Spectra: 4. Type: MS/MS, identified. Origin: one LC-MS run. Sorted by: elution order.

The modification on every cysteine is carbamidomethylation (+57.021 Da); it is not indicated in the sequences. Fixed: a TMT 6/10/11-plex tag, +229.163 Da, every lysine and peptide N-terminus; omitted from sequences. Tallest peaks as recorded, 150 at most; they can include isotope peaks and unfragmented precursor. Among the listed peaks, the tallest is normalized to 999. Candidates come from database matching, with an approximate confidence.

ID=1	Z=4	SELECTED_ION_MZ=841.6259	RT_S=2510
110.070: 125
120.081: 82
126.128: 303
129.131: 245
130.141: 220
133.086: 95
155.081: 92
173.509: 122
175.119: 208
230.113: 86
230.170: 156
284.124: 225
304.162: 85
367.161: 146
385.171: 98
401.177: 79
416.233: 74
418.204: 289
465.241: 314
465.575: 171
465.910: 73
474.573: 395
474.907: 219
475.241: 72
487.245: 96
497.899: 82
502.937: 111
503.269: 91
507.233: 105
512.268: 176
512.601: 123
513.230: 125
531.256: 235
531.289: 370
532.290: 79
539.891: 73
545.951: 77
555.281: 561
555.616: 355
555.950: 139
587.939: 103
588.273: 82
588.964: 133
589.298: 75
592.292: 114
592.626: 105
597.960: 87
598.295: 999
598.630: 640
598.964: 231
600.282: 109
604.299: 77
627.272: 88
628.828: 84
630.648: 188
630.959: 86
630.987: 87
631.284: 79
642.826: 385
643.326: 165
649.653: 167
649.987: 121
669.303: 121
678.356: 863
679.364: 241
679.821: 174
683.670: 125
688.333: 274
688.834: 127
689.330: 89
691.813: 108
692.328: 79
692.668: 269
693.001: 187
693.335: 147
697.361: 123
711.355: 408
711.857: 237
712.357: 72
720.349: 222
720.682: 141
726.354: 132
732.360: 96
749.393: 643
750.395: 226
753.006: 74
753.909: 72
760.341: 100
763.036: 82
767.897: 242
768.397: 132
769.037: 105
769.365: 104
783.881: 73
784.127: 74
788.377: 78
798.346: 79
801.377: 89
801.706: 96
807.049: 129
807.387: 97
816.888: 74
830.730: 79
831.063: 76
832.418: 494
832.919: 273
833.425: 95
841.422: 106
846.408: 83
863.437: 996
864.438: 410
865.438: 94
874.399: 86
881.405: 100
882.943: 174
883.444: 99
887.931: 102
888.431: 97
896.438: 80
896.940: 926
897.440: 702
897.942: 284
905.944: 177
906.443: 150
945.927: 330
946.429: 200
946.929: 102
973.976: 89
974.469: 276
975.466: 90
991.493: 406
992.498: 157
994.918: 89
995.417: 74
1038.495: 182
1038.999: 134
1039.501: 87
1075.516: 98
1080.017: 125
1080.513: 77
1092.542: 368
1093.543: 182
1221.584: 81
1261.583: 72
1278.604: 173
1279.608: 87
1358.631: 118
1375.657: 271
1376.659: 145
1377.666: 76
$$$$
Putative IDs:
1. GEDS(+79.97)S(+79.97)EEKHLEEPGETQNAFLNER (prob. 99%)
PTMs: phosphorylation on S4 and phosphorylation on S5; Calculated mass: 3362.4747 Da; Error: -0.1 ppm; Explained intensity: 42%; Cleavages seen: 15 of 23; Order not fixed by the main ion series: G1-E2, S4-H9, L10-E12
Assigned peaks: 110.070 = immonium H, 120.081 = immonium F, 126.128 = reporter, 129.131 = reporter, 130.141 = reporter, 155.081 = int PG, 175.119 = y1, 230.113 = int TQ, 230.170 = whole tag, 284.124 = int EPG, 304.162 = y2, 385.171 = int PGET, 401.177 = y3-17, 416.233 = b2, 418.204 = y3, 487.245 = y8-18(2+), 513.230 = int PGETQ, 531.256 = b3, 531.289 = y4, 532.290 = y4 M+1, 539.891 = b9(3+), 600.282 = b4-98, 627.272 = int PGETQN, 678.356 = y5, 679.364 = y5 M+1, 679.821 = y12-17(2+), 688.333 = y12(2+), 688.834 = y12(2+) M+1, 689.330 = y12(2+) M+2, 691.813 = b8-98(2+), 732.360 = y6-17, 749.393 = y6, 750.395 = y6 M+1, 760.341 = b9-98(2+), 816.888 = b10-98(2+), 846.408 = y7-17, 863.437 = y7, 864.438 = y7 M+1, 865.438 = y7 M+2, 881.405 = b11-98(2+), 945.927 = b12-98(2+), 946.429 = b12-98(2+) M+1, 946.929 = b12-98(2+) M+2, 974.469 = y8-17, 975.466 = y8-17 M+1, 991.493 = y8, 992.498 = y8 M+1, 994.918 = b12(2+), 995.417 = b12(2+) M+1, 1075.516 = y9-17, 1092.542 = y9, 1093.543 = y9 M+1, 1221.584 = y10, 1261.583 = y11-17, 1278.604 = y11, 1279.608 = y11 M+1, 1358.631 = y12-17, 1375.657 = y12, 1376.659 = y12 M+1, 1377.666 = y12 M+2

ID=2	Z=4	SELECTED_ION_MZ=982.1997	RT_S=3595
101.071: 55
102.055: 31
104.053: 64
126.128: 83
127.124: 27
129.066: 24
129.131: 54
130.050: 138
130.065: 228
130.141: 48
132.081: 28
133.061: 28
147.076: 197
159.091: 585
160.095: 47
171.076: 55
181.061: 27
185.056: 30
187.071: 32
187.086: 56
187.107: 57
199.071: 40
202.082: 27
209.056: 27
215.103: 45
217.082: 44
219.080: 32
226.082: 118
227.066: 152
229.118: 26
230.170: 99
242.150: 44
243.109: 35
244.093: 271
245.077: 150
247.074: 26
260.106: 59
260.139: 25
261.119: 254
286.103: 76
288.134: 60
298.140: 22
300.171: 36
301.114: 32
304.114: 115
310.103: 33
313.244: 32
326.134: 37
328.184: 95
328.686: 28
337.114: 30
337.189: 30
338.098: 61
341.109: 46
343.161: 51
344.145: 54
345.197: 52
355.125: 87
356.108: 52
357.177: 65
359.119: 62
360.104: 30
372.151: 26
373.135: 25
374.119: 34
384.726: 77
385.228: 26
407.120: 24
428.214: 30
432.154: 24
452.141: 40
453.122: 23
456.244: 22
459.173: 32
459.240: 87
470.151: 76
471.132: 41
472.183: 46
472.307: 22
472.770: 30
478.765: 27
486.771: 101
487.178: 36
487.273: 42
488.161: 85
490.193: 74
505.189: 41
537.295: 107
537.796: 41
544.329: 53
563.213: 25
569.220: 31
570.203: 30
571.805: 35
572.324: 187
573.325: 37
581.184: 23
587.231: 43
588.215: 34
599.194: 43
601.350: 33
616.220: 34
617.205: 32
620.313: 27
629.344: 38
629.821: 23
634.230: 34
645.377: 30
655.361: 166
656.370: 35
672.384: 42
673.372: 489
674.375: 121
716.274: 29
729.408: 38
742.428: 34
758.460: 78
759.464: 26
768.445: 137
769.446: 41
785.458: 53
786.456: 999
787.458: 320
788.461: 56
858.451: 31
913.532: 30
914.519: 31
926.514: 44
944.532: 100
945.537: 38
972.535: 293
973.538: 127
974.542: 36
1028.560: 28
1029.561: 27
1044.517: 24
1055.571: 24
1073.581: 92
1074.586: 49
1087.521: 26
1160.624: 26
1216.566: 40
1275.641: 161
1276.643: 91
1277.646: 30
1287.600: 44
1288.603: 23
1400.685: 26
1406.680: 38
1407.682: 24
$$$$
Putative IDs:
1. DNLTLWTSDM(+15.99)QGDGEEQNKEALQDVEDENQ (prob. 90%)
PTMs: oxidation on M10; Calculated mass: 3924.7849 Da; Error: -3.9 ppm; Explained intensity: 71%; Cleavages seen: 13 of 29; Order not fixed by the main ion series: M10-V25, D27-E28
Assigned peaks: 101.071 = immonium Q, 102.055 = immonium E, 104.053 = immonium M, 126.128 = reporter, 127.124 = reporter, 129.066 = y1-18, 129.131 = reporter, 130.141 = reporter, 147.076 = y1, 159.091 = immonium W, 160.095 = immonium W M+1, 187.071 = int GE, 187.107 = int DV-28, 215.103 = int DV, 217.082 = int ED-28, 227.066 = int ED-18, 229.118 = int VE, 230.170 = whole tag, 242.150 = int LQ, 243.109 = y2-18, 244.093 = y2-17, 245.077 = int ED, 260.139 = int WT-28, 261.119 = y2, 286.103 = int TSD-18, 288.134 = int WT, 300.171 = int LW, 301.114 = int QGD, 304.114 = int TSD, 326.134 = int DVE-18, 341.109 = int DEN-18, 343.161 = int QDV, 344.145 = int DVE, 345.197 = b1, 356.108 = int EDE-18, 357.177 = int LQD, 359.119 = int DEN, 372.151 = y3-18, 373.135 = y3-17, 374.119 = int EDE, 428.214 = int ALQD, 456.244 = int LQDV, 459.173 = int DVED, 459.240 = b2, 472.307 = int NK, 487.178 = y4-18, 488.161 = y4-17, 490.193 = int WTSD, 505.189 = y4, 544.329 = a3, 572.324 = b3, 573.325 = b3 M+1, 601.350 = int NKE, 616.220 = y5-18, 617.205 = y5-17, 634.230 = y5, 645.377 = a4, 655.361 = b4-18, 656.370 = b4-18 M+1, 672.384 = int NKEA, 673.372 = b4, 674.375 = b4 M+1, 716.274 = y6-17, 729.408 = int EQNK, 758.460 = a5, 759.464 = a5 M+1, 768.445 = b5-18, 769.446 = b5-18 M+1, 786.456 = b5, 787.458 = b5 M+1, 788.461 = b5 M+2, 972.535 = b6, 973.538 = b6 M+1, 974.542 = b6 M+2, 1055.571 = b7-18, 1073.581 = b7, 1074.586 = b7 M+1, 1160.624 = b8, 1275.641 = b9, 1276.643 = b9 M+1, 1277.646 = b9 M+2

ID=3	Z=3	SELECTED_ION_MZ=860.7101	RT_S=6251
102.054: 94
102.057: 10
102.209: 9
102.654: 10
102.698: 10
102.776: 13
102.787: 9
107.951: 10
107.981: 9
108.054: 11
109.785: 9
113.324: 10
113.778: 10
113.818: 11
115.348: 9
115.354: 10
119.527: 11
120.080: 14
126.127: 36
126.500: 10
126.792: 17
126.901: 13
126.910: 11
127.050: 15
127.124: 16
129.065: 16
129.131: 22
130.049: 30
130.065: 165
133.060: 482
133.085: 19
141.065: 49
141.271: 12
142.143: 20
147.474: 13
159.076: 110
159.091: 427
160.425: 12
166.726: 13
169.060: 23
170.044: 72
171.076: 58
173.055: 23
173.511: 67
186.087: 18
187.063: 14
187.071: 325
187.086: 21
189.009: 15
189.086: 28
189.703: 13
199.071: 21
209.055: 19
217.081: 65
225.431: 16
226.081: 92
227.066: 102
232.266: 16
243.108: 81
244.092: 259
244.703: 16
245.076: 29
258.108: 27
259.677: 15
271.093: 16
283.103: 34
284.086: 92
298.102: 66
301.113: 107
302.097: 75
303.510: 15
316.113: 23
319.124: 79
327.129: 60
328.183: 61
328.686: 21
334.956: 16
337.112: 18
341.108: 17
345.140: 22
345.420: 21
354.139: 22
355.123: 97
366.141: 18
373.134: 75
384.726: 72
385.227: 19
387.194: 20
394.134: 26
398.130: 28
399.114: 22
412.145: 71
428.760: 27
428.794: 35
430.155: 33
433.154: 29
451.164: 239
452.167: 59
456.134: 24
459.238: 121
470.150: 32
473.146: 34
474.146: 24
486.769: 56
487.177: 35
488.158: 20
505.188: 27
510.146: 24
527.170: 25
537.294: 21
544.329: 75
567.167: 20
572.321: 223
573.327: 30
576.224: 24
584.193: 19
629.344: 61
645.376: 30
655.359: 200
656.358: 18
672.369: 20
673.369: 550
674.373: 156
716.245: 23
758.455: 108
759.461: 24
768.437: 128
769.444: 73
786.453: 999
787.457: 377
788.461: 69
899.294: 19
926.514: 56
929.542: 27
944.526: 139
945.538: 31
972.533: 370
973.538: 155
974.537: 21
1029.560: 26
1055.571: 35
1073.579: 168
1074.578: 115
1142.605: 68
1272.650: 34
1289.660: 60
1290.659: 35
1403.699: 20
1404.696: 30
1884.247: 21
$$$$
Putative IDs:
1. DNLTLWTSENQGDEGDAGEGEN (prob. 99%)
PTMs: only the fixed ones; Calculated mass: 2579.1099 Da; Error: -0.5 ppm; Explained intensity: 70%; Cleavages seen: 12 of 21; Order not fixed by the main ion series: D1-N2, S8-E9, Q11-D16, G18-E19, G20-E21
Assigned peaks: 102.054 = immonium E, 126.127 = reporter, 127.124 = reporter, 129.065 = int AG, 129.131 = reporter, 133.060 = y1, 159.076 = int EG-28, 159.091 = immonium W, 169.060 = int EG-18, 171.076 = int TS-18, 173.055 = int GD, 186.087 = int QG, 187.071 = int EG, 189.086 = int TS, 199.071 = int SE-18, 217.081 = int SE, 243.108 = int NQ, 244.092 = y2-18, 245.076 = y2-17, 258.108 = int AGE, 298.102 = int EGE-18, 301.113 = y3-18, 302.097 = y3-17, 316.113 = int EGE, 319.124 = y3, 373.134 = int EGDA, 430.155 = y4-18, 459.238 = b2, 487.177 = y5-18, 488.158 = y5-17, 505.188 = y5, 544.329 = a3, 572.321 = b3, 573.327 = b3 M+1, 576.224 = y6, 645.376 = a4, 655.359 = b4-18, 656.358 = b4-18 M+1, 673.369 = b4, 674.373 = b4 M+1, 758.455 = a5, 759.461 = a5 M+1, 768.437 = b5-18, 769.444 = b5-18 M+1, 786.453 = b5, 787.457 = b5 M+1, 788.461 = b5 M+2, 972.533 = b6, 973.538 = b6 M+1, 974.537 = b6 M+2, 1055.571 = b7-18, 1073.579 = b7, 1074.578 = b7 M+1, 1142.605 = b8-18, 1289.660 = b9, 1290.659 = b9 M+1, 1403.699 = b10, 1404.696 = b10 M+1

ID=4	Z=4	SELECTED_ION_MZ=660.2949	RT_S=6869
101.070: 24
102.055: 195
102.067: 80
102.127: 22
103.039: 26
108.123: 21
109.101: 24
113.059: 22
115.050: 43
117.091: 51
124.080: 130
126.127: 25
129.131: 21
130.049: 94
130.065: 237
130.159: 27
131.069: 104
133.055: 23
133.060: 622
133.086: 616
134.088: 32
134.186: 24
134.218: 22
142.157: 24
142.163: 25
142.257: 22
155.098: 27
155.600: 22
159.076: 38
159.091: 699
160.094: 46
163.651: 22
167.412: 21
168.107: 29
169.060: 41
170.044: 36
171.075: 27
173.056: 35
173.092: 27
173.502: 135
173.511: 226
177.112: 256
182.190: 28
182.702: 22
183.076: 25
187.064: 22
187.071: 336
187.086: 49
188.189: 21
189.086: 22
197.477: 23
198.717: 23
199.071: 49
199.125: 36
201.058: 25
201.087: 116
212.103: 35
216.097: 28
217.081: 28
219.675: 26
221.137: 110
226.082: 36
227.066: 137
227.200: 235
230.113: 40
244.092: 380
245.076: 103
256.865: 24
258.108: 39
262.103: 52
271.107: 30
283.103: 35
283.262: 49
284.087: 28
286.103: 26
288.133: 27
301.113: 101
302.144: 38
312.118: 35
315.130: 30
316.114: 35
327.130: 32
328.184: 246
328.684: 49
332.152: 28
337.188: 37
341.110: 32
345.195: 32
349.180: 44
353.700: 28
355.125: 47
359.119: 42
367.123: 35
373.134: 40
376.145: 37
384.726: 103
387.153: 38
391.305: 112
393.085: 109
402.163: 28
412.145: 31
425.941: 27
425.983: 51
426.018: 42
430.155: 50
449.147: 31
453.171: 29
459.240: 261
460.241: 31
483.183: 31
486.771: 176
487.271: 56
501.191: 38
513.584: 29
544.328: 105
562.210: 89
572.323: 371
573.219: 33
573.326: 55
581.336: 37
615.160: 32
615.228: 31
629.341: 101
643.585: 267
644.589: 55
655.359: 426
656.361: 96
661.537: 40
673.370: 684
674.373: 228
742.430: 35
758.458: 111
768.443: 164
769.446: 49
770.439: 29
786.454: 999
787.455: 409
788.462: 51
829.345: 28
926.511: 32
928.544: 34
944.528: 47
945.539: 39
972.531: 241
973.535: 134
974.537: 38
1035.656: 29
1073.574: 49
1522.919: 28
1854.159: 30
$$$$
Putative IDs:
1. DNLTLWTSDTQGDEAEAGEGGEN (prob. 99%)
PTMs: only the fixed ones; Calculated mass: 2637.1517 Da; Error: -0.5 ppm; Explained intensity: 58%; Cleavages seen: 11 of 22; Order not fixed by the main ion series: S8-A17, G18-E19
Assigned peaks: 101.070 = immonium Q, 102.055 = immonium E, 115.050 = y1-18, 126.127 = reporter, 129.131 = reporter, 133.060 = y1, 159.076 = int GE-28, 159.091 = immonium W, 160.094 = immonium W M+1, 169.060 = int GE-18, 171.075 = int TS-18, 173.056 = int GD, 173.092 = int EA-28, 183.076 = int EA-18, 187.071 = int GE, 189.086 = int TS, 199.071 = int DT-18, 201.087 = int EA, 212.103 = int TQ-18, 217.081 = int DT, 230.113 = int TQ, 244.092 = y2-18, 245.076 = y2-17, 258.108 = int EAG, 262.103 = y2, 288.133 = int WT, 301.113 = y3-18, 315.130 = int AGEG, 316.114 = int DEA, 345.195 = b1, 359.119 = y4-17, 373.134 = int GDEA, 376.145 = y4, 387.153 = int EAGE, 402.163 = int DTQG, 430.155 = int QGDE, 459.240 = b2, 460.241 = b2 M+1, 544.328 = a3, 562.210 = y6, 572.323 = b3, 573.326 = b3 M+1, 655.359 = b4-18, 656.361 = b4-18 M+1, 673.370 = b4, 674.373 = b4 M+1, 758.458 = a5, 768.443 = b5-18, 769.446 = b5-18 M+1, 786.454 = b5, 787.455 = b5 M+1, 788.462 = b5 M+2, 972.531 = b6, 973.535 = b6 M+1, 974.537 = b6 M+2, 1073.574 = b7

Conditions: The specimen is from Homo sapiens. Recorded for this sample: material: pituitary tumour tissue; clinical group: non-functioning pituitary tumour; extract: TiO2 phosphopeptide enrichment; tmt channels: non-invasive/non-recurrent (126), invasive (127, 129), recurrent (130); fraction: bRPLC fraction 12. Proteins were cut into peptides with trypsin. Instrument: LTQ Orbitrap (fragmentation by HCD).